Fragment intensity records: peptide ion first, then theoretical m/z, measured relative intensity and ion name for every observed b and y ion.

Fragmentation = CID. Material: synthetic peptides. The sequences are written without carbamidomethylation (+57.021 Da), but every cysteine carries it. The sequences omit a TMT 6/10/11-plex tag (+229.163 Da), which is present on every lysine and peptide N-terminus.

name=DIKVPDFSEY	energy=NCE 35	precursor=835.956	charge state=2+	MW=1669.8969
# M/Z | norm. int. | Ion
345.197 | 9 | b1
458.281 | 16 | b2
506.334 | 2 | b5^2
563.847 | 100 | b6^2
637.381 | 14 | b7^2
680.897 | 15 | b8^2
745.419 | 47 | b9^2
757.304 | 15 | y6
815.539 | 14 | b3
856.372 | 3 | y7
914.608 | 23 | b4
1126.687 | 3 | b6
1213.630 | 5 | y8
1273.756 | 1 | b7
1326.714 | 8 | y9
$$$$

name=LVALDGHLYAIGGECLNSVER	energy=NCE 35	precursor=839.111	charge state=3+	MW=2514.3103
# M/Z | norm. int. | Ion
304.162 | 1 | y2
343.254 | 5 | b1
359.198 | 1 | y6^2
403.230 | 1 | y3
442.323 | 3 | b2
468.279 | 27 | b7^2
490.262 | 4 | y4
513.360 | 3 | b3
524.821 | 46 | b8^2
604.305 | 7 | y5
606.353 | 57 | b9^2
617.298 | 2 | y11^2
626.444 | 3 | b4
641.871 | 100 | b10^2
652.817 | 3 | y12^2
698.414 | 22 | b11^2
717.389 | 6 | y6
726.924 | 13 | b12^2
734.348 | 3 | y13^2
741.471 | 22 | b5
755.435 | 6 | b13^2
790.891 | 4 | y14^2
798.492 | 22 | b6
819.956 | 14 | b14^2
859.420 | 1 | y15^2
877.420 | 10 | y7
887.931 | 10 | y16^2
899.972 | 4 | b15^2
935.551 | 6 | b7
945.444 | 3 | y17^2
956.514 | 6 | b16^2
1001.986 | 1 | y18^2
1006.462 | 6 | y8
1013.535 | 6 | b17^2
1037.505 | 1 | y19^2
1048.635 | 4 | b8
1057.051 | 2 | b18^2
1063.484 | 22 | y9
1087.039 | 3 | y20^2
1106.585 | 2 | b19^2
1120.505 | 52 | y10
1171.107 | 4 | b20^2
1211.699 | 1 | b9
1233.589 | 17 | y11
1282.736 | 1 | b10
1304.626 | 11 | y12
1467.690 | 8 | y13
1580.774 | 2 | y14
$$$$

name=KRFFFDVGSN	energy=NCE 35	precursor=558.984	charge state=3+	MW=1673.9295
# M/Z | norm. int. | Ion
220.093 | 4 | y2
277.114 | 2 | y3
372.268 | 2 | b2^2
376.183 | 4 | y4
491.210 | 4 | y5
519.337 | 4 | b4^2
544.762 | 4 | y9^2
592.871 | 7 | b5^2
650.384 | 100 | b6^2
699.919 | 54 | b7^2
728.429 | 43 | b8^2
771.945 | 80 | b9^2
$$$$

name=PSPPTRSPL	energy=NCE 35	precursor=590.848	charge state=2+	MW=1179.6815
# M/Z | norm. int. | Ion
229.155 | 17 | y2
316.187 | 5 | y3
384.224 | 4 | y7^2
414.255 | 50 | b2
433.258 | 100 | b6^2
472.288 | 3 | y4
476.774 | 40 | b7^2
511.308 | 4 | b3
525.301 | 27 | b8^2
573.336 | 9 | y5
670.388 | 6 | y6
709.408 | 11 | b5
767.441 | 58 | y7
854.473 | 13 | y8
865.509 | 4 | b6
952.541 | 28 | b7
$$$$